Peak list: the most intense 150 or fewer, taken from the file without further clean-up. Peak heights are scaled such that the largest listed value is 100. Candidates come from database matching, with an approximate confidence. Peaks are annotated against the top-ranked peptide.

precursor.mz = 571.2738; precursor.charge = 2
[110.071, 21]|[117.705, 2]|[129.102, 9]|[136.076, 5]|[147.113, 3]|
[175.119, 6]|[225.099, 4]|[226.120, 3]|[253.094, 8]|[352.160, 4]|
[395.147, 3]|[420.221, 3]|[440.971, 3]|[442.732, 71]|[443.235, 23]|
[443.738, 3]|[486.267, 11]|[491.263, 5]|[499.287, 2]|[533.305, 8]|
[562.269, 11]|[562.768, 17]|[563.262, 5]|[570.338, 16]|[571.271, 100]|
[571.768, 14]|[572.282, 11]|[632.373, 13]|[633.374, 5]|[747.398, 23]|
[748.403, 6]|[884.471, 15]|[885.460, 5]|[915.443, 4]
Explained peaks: immonium H 110.071, y1 175.119, int(HD-CO) 225.099, int(HD) 253.094, int(HDV) 352.160, b3 395.147, y4 420.221, y8 2+ 442.732, y8 2+ isotope 443.235, y8 2+ 2nd isotope 443.738, y9 2+ 491.263, y5 533.305, p-H2O 2+ 562.269, p-NH3 2+ 562.768, p 2+ 571.271, p 2+ isotope 571.768, y6 632.373, y6 isotope 633.374, y7 747.398, y7 isotope 748.403
Sequences that fit:
1) C[Carbamidomethyl]PHDVLSGTR (very high, 99%)
Elemental formula: C46H76N16O16S
Share of listed intensity explained: 79%
Bond coverage: 7 of 9
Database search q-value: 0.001
Protein: Putative RNA-binding protein Luc7-like 2 (LUC7L2, Q9Y383)
Location: 44-53
Neutral mass: 1140.533 Da
Residues whose order the peaks leave open: S7-T9

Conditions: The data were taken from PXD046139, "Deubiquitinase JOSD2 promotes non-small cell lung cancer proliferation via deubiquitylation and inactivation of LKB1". The sample is from Homo sapiens. Recorded for this sample: material: cell lysate affinity pull-down. The peptides result from digestion with trypsin. Acquired on Q Exactive Plus with HCD.